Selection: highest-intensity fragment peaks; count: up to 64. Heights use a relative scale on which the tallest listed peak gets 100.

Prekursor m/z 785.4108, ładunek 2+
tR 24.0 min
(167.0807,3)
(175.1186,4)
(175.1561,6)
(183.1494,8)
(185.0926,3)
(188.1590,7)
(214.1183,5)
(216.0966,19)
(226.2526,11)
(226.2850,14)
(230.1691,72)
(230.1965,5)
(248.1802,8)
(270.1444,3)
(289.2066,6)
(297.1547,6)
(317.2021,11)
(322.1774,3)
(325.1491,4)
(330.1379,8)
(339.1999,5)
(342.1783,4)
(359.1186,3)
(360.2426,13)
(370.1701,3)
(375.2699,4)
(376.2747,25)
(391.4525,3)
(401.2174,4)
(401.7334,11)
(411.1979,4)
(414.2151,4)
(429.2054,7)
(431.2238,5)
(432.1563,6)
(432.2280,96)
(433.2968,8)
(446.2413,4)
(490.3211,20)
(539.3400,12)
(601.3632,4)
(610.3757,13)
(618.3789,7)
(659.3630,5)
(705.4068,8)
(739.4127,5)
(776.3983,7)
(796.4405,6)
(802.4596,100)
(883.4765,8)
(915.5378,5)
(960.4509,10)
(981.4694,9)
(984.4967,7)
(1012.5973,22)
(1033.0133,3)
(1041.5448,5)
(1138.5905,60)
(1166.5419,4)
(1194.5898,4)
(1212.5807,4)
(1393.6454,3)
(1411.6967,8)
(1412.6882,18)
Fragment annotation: 376.2747 [y1]; 539.3400 [y2]; 610.3757 [y3]; 739.4127 [y4]; 796.4405 [y5]; 883.4765 [y6]; 1041.5448 [y8]; 1138.5905 [y9]; 317.2021 [b1]; 432.2280 [b2]; 960.4509 [b8]; 414.2151 [b2-H2O]; 289.2066 [a1]; 776.3983 [prec-H2O^2]; 230.1691 [cleaved tag]
Peptide matches:
1. (+229.16)-SDPGTSGEAYK(+229.16) - confident, 99%
Modifications: a TMT 6/10/11-plex tag on the N-terminus and a TMT 6/10/11-plex tag on K11
Elemental formula: C62[13C]8H110N14[15N]2O24
Calculated mass: 1568.8088 Da
Error: -1.1 ppm
Intensity explained: 44%
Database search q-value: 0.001
Observed mass: 1568.807 Da

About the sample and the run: Sample: Homo sapiens. Sample details: strain: SaOS-2; material: osteosarcoma cells; tmt mix: MST4 overexpression and empty vector control, three replicates each. The proteins were cleaved with trypsin. Instrument and fragmentation method: Orbitrap Fusion, HCD.